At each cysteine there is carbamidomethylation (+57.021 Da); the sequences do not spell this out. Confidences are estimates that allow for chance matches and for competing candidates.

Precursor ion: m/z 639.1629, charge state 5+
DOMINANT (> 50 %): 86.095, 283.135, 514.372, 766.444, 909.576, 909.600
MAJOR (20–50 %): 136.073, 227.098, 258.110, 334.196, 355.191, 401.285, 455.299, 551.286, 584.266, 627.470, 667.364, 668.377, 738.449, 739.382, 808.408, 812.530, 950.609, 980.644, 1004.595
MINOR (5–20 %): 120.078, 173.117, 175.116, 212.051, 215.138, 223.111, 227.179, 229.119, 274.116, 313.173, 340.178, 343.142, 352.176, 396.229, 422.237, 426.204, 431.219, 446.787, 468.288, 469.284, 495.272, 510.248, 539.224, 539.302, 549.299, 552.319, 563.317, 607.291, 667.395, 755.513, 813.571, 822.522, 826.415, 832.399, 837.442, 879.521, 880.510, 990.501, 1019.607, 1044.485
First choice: KPEIAQVIASYTATGPEQLTLAPGQLILIR
Match probability: 0.90
Molecular formula: C145H243N37O43; Theoretical neutral mass: 3190.7965 Da; Precursor mass error: -5.8 ppm; Intensity explained: 45%; Bonds covered: 12 of 29; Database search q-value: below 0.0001; Protein: Intersectin-1 (ITSN1, Q15811); Residues: 1075-1104; Neutral mass: 3190.778 Da; Order not shown by the fragments: K1-E3, A5-Q6, A9-L21, Q25-L26
What each peak is: 86.095 [L/I immonium], 136.073 [Y immonium], 175.116 [y1], 215.138 [int(LT)], 258.110 [int(EQ)], 334.196 [b6++], 355.191 [b3], 401.285 [y3], 446.787 [y8-NH3++], 455.299 [y8++], 468.288 [b4], 514.372 [y4], 667.364 [b6], 738.449 [a7], 755.513 [y6], 766.444 [b7], 812.530 [y7], 879.521 [b8], 909.600 [y8], 980.644 [y9], 1019.607 [b10-H2O]

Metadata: Sample organism: Homo sapiens. The digestion used trypsin. Acquisition was done on TripleTOF 5600.